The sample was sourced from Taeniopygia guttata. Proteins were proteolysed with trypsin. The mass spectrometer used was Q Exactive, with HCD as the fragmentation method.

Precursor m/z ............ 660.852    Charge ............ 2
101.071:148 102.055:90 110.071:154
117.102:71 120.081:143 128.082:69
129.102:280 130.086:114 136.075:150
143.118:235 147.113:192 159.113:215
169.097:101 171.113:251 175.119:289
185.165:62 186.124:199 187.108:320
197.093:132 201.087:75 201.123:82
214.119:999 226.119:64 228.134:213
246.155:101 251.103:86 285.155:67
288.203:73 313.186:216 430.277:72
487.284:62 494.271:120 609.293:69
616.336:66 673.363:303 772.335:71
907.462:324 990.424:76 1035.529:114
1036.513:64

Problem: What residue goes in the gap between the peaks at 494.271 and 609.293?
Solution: The gap amounts to 115.022; the matching residue is aspartate (D) at residue mass 115.027.

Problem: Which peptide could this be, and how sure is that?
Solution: SVVQGGALDGVYR
Confidence: 99%

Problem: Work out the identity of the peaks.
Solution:
- Imm-Q, 101.07
- Imm-Y, 136.08
- a2, 159.11
- b2-H2O, 169.10
- y1, 175.12
- b2, 187.11
- VQG internal, 285.16
- y4, 494.27
- y5, 609.29
- y9, 907.46
- y10, 1035.53

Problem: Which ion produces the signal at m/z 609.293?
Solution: m/z 609.293 is y5: the last 5 residues (DGVYR), charge 1+.